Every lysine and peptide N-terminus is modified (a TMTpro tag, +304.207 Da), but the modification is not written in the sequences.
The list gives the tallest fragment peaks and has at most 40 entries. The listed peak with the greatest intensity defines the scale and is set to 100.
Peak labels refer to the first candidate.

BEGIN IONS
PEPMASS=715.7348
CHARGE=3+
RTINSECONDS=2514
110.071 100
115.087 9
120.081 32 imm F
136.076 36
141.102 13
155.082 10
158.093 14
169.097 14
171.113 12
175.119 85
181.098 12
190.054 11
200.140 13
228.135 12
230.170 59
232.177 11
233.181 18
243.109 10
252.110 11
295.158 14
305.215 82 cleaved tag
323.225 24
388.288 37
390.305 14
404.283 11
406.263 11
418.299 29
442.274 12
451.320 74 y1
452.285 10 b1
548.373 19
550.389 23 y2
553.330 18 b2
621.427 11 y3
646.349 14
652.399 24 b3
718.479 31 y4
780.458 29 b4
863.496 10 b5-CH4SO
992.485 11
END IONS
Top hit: FTVQM[+15.9949]PTSQSPAVK 0.99
PTMs: oxidation on M5
Elemental formula: C83[13C]14H159N19[15N]4O28S
Monoisotopic mass: 2144.1797 Da
Matched intensity: 35%
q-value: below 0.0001
Protein: Transcription initiation factor TFIID subunit 9 (TAF9, Q16594)
Protein positions: 187-200
Neutral mass: 2144.183 Da

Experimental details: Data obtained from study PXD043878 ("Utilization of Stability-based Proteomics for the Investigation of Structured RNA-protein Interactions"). Organism: Homo sapiens. Sample details: strain: LNCaP; material: nuclear lysate. Digestion of the proteins employed trypsin. MS/MS on Orbitrap Exploris 480, fragmentation by HCD.